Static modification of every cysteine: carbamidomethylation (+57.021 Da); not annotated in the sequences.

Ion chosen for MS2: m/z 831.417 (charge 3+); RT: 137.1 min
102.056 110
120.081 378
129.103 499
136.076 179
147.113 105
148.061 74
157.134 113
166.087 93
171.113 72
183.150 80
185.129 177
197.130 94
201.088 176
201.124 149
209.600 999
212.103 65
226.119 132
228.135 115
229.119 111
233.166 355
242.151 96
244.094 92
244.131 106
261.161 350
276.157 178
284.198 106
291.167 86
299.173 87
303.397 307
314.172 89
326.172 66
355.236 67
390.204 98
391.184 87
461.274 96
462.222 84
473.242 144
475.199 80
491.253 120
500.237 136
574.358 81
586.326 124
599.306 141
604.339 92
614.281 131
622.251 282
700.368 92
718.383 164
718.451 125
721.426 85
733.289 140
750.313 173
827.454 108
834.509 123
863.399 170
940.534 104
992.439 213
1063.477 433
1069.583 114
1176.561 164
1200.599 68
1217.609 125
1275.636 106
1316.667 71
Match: IFETINPTTAEVIAEIQCADKE
Match probability: 99%
Share of listed intensity explained: 60%
Measured neutral mass: 2491.229 Da
Specificity: one end was not made by the enzyme
Residues whose order the peaks leave open: I1-F2, P7-E11
Explained peaks: {"1063.477": "y9", "120.081": "Imm-F", "233.166": "a2", "261.161": "b2", "622.251": "y5", "992.439": "y8", "276.157": "y2", "185.129": "internal IA", "201.088": "internal AE", "750.313": "y6", "863.399": "y7", "1176.561": "y10", "718.383": "b6", "201.124": "internal EV-CO", "473.242": "b4-H2O", "599.306": "internal PTTAEV", "733.289": "y6-NH3", "500.237": "internal PTTAE", "1217.609": "b11", "586.326": "b5-H2O", "491.253": "b4", "228.135": "internal IN", "157.134": "internal IA-CO", "229.119": "internal EV", "102.056": "Imm-E", "284.198": "internal VIA", "1275.636": "y11", "244.131": "internal DK", "390.204": "b3", "242.151": "internal IQ", "604.339": "b5", "700.368": "b6-H2O", "314.172": "internal IAE", "391.184": "y3", "462.222": "y4", "475.199": "internal CADK", "148.061": "y1", "1316.667": "b12", "212.103": "internal NP"}

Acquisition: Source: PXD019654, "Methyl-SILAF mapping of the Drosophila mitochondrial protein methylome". Sampled organism(s): Drosophila melanogaster. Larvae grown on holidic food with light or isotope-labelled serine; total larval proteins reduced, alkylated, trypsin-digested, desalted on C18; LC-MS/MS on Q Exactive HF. enzyme=trypsin. MS2 fragmentation method: HCD.